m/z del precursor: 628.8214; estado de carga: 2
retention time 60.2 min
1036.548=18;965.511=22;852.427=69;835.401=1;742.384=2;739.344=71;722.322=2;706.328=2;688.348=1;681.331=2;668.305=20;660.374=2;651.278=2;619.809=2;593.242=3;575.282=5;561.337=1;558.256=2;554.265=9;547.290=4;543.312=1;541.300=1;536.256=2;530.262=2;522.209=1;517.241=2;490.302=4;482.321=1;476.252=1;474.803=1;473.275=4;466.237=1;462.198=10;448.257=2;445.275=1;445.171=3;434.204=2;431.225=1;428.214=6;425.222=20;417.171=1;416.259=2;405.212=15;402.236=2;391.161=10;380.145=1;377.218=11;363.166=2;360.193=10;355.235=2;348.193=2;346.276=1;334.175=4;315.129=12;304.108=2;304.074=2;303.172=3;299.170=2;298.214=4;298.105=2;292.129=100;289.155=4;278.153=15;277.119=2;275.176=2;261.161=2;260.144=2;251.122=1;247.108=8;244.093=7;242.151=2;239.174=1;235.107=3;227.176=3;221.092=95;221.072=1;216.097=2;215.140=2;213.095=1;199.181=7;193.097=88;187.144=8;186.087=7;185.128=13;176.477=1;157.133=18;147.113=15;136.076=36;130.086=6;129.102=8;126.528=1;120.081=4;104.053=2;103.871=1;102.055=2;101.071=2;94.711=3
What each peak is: b3 292.129 | b2 221.092 | a2 193.097 | y6 739.344 | y7 852.427 | Y immonium 136.076 | y8 965.511 | y5 668.305 | y3 425.222 | y9 1036.548 | AL-CO internal 157.133 | y1 147.113 | b4 405.212 | y2 278.153 | AL internal 185.128 | ANE internal 315.129 | a4 377.218 | NEF internal 391.161 | ANEF internal 462.198 | y4 554.265 | y1-H2O 129.102 | LL-CO internal 199.181 | AN internal 186.087 | NE internal 244.093 | LANE internal 428.214 | y1-NH3 130.086 | ALL internal 298.214 | F immonium 120.081 | LL internal 227.176 | YA internal 235.107 | LAN internal 299.170 | y5-NH3 651.278 | y4-H2O 536.256 | EF internal 277.119 | E immonium 102.055 | y6-NH3 722.322 | y2-H2O 260.144 | precursor-H2O(2+) 619.809 | NE-CO internal 216.097 | YAL internal 348.193 | M immonium 104.053 | y7-NH3 835.401
Possible identities:
  GYALLANEFMK - secure, 99%
Mods: none; Theoretical neutral mass: 1255.6271 Da; Precursor mass error: +0.9 ppm; Explained intensity: 85%; Bonds covered: 9 of 10; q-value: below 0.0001; Order not shown by the fragments: G1-Y2

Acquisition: Species sampled: Maribacter sp. MAR_2009_72. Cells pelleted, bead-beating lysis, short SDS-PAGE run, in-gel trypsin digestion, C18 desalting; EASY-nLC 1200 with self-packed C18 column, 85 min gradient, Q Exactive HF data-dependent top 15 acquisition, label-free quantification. The sample: strain: MAR_2009_72 (DSM 29384); material: cells; medium: HaHa_100V with 0.3 g/L casamino acids; treatment: galactose; dose: 2 g/L; time: harvest at OD600 0.25. The digest was prepared with trypsin. Recorded with HCD fragmentation (instrument: Q Exactive HF).